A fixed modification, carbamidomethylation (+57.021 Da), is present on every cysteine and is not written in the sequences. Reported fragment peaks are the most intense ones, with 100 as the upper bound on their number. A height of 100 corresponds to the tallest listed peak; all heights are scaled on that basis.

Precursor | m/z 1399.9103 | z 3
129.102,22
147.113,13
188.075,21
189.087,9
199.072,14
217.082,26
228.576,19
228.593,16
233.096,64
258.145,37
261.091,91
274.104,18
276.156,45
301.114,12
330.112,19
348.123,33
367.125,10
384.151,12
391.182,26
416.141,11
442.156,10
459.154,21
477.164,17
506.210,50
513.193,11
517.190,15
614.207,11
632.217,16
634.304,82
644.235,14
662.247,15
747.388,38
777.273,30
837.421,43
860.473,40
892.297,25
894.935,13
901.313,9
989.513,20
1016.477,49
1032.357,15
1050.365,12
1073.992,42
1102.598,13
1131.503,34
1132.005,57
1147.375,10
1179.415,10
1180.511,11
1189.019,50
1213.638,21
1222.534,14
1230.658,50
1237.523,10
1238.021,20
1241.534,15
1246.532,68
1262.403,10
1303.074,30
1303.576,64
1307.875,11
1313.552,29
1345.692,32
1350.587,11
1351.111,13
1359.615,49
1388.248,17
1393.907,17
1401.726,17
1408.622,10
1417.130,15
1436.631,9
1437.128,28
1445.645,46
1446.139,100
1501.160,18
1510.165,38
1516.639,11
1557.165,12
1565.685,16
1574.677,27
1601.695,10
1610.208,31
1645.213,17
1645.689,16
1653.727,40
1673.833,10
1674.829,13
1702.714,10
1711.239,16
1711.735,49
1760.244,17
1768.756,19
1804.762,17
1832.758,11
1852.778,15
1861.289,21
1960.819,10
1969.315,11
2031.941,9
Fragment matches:
y1: 147.113
y2: 276.156
y3: 391.182
y4: 506.210
y5: 634.304
y6: 747.388
y7: 860.473
y8: 989.513
y9: 1102.598
y10: 1230.658
y11: 1345.692
y14: 1673.833
y14++: 837.421
y15++: 894.935
y17: 2031.941
y17++: 1016.477
y18++: 1073.992
y19++: 1131.503
y20++: 1189.019
y21++: 1246.532
y22++: 1303.074
y23++: 1359.615
y24++: 1417.130
y25++: 1445.645
y26++: 1510.165
y27++: 1574.677
y28++: 1610.208
y29++: 1653.727
y30++: 1711.239
y31++: 1768.756
y33++: 1832.758
y34++: 1861.289
y36++: 1969.315
b2: 261.091
b3: 348.123
b4: 477.164
b7: 662.247
b8: 777.273
b9: 892.297
b11: 1050.365
b12: 1179.415
y1-H2O: 129.102
y2-H2O: 258.145
y10-NH3: 1213.638
y20-NH3++: 1180.511
y21-H2O++: 1237.523
y21-NH3++: 1238.021
y23-NH3++: 1351.111
y24-NH3++: 1408.622
y25-H2O++: 1436.631
y25-NH3++: 1437.128
y26-H2O++: 1501.160
y27-H2O++: 1565.685
y28-NH3++: 1601.695
y29-NH3++: 1645.213
y30-NH3++: 1702.714
y31-NH3++: 1760.244
y34-NH3++: 1852.778
y36-NH3++: 1960.819
b3-H2O: 330.112
b4-H2O: 459.154
b7-H2O: 644.235
b11-H2O: 1032.357
a2: 233.096
prec-H2O+++: 1393.907
int. ES-CO: 189.087
int. ES-H2O: 199.072
int. ES: 217.082
int. SEG: 274.104
int. GGAD: 301.114
int. GDDQ: 416.141
y19++ isotope: 1132.005
y22++ isotope: 1303.576
y25++ isotope: 1446.139
y14 isotope: 1674.829
y30++ isotope: 1711.735
Possible peptides:
1. MESEGGADDSAEEGDLLDDDDNEDRGDDQLELIKDDEK - confident
Molecular formula: C165H257N45O81S; Calculated monoisotopic mass: 4196.7095 Da; Precursor error: -0.1 ppm; Intensity explained: 86%; Backbone bonds with an ion: 32 of 37; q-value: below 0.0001; Protein's organism: Homo sapiens; Measured neutral mass: 4196.709 Da; Order taken from the database: M1-E2, G6-A7, N22-E23, R25-D27

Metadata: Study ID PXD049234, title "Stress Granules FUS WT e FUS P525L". Sampled organism(s): Homo sapiens. Sample conditions: material: stress granule immunoprecipitate; genotype: FUS wild type; treatment: anti-GFP pull-down (GFP-G3BP1); stress: sodium arsenite 0.5 mM. Proteins were subjected to digestion with trypsin. Spectra were recorded on Orbitrap Exploris 480 using HCD fragmentation.